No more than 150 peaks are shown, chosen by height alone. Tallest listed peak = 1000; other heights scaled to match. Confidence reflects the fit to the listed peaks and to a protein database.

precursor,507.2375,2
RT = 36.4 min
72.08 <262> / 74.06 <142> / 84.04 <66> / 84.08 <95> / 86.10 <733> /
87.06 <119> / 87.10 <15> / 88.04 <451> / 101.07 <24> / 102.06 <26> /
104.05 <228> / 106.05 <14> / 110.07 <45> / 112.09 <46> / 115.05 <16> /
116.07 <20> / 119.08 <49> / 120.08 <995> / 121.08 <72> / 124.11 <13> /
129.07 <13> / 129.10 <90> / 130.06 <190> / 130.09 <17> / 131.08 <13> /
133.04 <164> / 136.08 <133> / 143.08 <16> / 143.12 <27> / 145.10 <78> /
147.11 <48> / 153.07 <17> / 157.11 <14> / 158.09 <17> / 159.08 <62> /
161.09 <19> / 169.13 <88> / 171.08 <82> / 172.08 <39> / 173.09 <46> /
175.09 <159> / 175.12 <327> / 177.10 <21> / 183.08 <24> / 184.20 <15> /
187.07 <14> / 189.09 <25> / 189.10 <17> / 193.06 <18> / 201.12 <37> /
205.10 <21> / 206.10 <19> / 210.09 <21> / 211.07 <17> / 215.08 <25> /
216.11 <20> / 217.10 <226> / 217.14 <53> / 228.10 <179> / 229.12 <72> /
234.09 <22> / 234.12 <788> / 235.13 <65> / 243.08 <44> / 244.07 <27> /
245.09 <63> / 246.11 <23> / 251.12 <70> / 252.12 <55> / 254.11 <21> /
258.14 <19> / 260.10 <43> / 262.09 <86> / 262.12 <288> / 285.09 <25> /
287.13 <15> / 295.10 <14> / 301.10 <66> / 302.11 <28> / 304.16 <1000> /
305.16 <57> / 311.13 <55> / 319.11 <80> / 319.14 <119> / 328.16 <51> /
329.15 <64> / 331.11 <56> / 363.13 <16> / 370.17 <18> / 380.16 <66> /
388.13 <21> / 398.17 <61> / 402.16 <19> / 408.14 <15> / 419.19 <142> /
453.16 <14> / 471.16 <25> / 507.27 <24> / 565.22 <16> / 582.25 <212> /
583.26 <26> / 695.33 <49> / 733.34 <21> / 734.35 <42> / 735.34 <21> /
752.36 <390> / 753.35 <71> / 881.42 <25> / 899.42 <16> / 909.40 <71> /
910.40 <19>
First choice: NFGLYN(deam)ER
How sure: confident
Monoisotopic mass: 1012.4614 Da; Intensity explained: 57%; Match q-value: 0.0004; Precursor neutral mass: 1012.460 Da; Residues the ladder does not order: none
Fragment annotation: 84.04: imm(E-H2O), 86.10: imm(L/I), 87.06: a1, 87.10: imm(L/I) 13C, 102.06: imm(E), 112.09: imm(R-NH3), 120.08: imm(F), 121.08: imm(F) 13C, 136.08: imm(Y), 157.11: y1-H2O, 158.09: y1-NH3, 175.12: y1, 177.10: int FG-CO, 205.10: int FG, 234.12: a2, 235.13: a2 13C, 245.09: b2-NH3, 262.12: b2, 287.13: y2-NH3, 302.11: b3-NH3, 304.16: y2, 305.16: y2 13C, 319.14: b3, 402.16: y3-NH3, 408.14: int YN(deam)E, 419.19: y3, 565.22: y4-NH3, 582.25: y4, 695.33: y5, 734.35: y6-H2O, 752.36: y6, 753.35: y6 13C, 881.42: y7-H2O, 899.42: y7

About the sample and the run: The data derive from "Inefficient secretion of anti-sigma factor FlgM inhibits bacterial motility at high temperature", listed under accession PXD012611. Taxonomy: Escherichia coli. SLS lysis with heat and sonication, reduction, alkylation, trypsin digestion, C18 cleanup; pooled peptides split into 6 high-pH fractions for library; nanoLC C18 on Q Exactive Plus, DDA top10 for library, DIA 19 windows for samples. Recorded for this sample: run type: fraction series; material: cells; pool: peptides of all growth temperatures (37°C and 42°C); extract: high pH reversed-phase peptide fraction. The peptides result from digestion with trypsin.